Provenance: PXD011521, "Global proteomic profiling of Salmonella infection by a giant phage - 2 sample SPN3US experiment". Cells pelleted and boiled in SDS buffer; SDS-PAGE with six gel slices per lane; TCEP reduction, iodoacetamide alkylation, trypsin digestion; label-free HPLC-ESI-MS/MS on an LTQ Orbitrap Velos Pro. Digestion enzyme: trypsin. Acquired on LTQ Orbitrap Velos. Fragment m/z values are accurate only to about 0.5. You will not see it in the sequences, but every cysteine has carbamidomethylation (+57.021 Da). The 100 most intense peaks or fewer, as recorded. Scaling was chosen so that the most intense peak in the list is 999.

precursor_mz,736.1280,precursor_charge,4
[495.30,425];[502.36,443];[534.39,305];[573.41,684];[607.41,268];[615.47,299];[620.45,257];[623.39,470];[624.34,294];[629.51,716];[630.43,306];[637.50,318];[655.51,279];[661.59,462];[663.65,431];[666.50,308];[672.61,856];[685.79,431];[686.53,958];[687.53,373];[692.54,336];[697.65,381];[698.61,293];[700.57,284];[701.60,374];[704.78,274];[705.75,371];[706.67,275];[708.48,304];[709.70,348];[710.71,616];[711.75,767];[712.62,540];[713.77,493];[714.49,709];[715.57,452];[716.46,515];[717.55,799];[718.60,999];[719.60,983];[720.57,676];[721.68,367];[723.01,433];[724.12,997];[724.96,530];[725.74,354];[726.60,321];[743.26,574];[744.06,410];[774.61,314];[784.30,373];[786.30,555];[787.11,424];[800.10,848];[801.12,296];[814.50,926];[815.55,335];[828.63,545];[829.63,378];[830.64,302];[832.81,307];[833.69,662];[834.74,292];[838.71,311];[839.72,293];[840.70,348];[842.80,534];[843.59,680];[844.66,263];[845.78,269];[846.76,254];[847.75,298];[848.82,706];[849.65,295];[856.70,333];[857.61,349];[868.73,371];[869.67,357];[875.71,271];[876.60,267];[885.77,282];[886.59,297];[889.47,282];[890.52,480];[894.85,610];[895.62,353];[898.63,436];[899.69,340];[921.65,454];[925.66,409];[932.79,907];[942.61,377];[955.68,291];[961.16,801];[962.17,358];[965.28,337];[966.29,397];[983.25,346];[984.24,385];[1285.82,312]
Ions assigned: 502.36 [y4]; 573.41 [y5 +A]; 686.53 [y6 +L]; 814.50 [y7 +Q]; 942.61 [y8 +Q]; 672.61 [y13 2+]; 800.10 [b14 2+]; 828.63 [b15 2+ +G]; 885.77 [b16 2+ +D]; 921.65 [b17 2+ +A]; 965.28 [b18 2+ +S]; 615.47 [a6]; 687.53 [y6 M+1]; 815.55 [y7 M+1]
Interpretation: SVNDVKEDEQILDIGDASAQQLAEILK (confidence 0.99)
PTMs: none
Molecular formula: C125H209N33O48
Theoretical neutral mass: 2940.4928 Da
Precursor mass error: -3.4 ppm
Explained intensity: 17%
Backbone bonds with an ion: 10 of 26
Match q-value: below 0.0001